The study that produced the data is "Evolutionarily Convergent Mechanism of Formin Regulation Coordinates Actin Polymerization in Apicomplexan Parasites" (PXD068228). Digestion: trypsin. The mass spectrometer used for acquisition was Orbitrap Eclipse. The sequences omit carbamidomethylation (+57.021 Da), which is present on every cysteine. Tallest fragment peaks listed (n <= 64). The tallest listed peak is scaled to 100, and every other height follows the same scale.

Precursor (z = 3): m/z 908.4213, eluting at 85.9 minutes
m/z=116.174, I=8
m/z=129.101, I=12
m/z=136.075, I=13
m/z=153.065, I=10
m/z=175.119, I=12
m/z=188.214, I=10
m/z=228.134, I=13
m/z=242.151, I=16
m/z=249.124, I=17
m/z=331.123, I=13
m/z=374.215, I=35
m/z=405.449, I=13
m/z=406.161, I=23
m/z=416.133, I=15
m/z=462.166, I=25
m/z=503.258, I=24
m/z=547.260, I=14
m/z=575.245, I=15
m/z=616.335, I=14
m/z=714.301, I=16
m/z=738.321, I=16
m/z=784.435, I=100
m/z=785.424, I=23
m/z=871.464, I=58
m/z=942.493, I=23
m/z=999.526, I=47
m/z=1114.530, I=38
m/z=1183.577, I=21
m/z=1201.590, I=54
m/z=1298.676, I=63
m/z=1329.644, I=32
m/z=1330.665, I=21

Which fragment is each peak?
784.44: y8, 871.46: y9, 1201.59: y13, 999.53: y11, 1114.53: y12, 374.22: y4, 1329.64: y14, 462.17: b4, 503.26: y5, 942.49: y10, 1183.58: y13-H2O, 738.32: b6, 575.25: b5, 616.34: y6, 331.12: int QSD, 136.08: Y immonium, 228.13: int VQ, 175.12: y1

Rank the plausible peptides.
ATCEIYALEDEVQSDGASPALEGAAR
Estimated confidence: 99%

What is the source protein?
Uncharacterized protein (TGME49_239400, A0A125YXW8), residues 905 to 930.

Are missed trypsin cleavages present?
Missed cleavages: none.

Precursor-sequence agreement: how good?
The theoretical value, m/z 908.4203, yields a relative error of +1.1 ppm.